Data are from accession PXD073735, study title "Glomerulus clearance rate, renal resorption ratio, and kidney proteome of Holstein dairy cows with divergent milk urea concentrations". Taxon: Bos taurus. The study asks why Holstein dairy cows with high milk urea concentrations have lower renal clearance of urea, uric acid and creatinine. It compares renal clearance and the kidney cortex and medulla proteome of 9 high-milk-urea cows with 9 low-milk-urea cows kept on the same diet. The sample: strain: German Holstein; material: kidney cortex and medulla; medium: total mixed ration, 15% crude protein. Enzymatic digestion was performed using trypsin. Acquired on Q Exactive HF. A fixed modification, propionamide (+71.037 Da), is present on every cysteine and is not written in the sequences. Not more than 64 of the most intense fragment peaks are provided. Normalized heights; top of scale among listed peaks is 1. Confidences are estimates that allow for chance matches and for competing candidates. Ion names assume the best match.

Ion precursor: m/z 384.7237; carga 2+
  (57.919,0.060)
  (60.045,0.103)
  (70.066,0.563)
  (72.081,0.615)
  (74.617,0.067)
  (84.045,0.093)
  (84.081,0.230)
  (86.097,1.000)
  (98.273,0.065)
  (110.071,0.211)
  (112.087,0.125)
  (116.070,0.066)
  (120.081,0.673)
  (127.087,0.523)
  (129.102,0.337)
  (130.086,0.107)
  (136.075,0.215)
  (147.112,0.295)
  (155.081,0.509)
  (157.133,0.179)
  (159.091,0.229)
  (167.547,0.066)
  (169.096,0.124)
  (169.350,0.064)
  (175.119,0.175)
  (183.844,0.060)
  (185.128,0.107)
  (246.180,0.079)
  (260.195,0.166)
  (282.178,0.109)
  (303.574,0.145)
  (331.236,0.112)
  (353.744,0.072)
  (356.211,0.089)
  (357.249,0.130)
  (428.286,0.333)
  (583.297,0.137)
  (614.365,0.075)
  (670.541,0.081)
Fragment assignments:
m/z 147.11: y1 +K
m/z 260.20: y2 +L
m/z 331.24: y3 +A
m/z 428.29: y4 +P
m/z 614.37: y5 +W
m/z 356.21: y6++ +P
m/z 155.08: b2 +GP
m/z 129.10: y1-H2O
m/z 130.09: y1-NH3
m/z 127.09: a2
m/z 157.13: internal-AL-CO
m/z 169.10: internal-PA
m/z 185.13: internal-AL
m/z 282.18: internal-PAL
m/z 70.07: imm(P)
m/z 84.08: imm(K-NH3)
m/z 86.10: imm(L/I)
m/z 159.09: imm(W)
Best match: GPWPALK (confidence 0.99)
Modifications: none
Explained intensity: 61%
Organism: Bos taurus
Precursor neutral mass: 767.433 Da
Order not shown by the fragments: none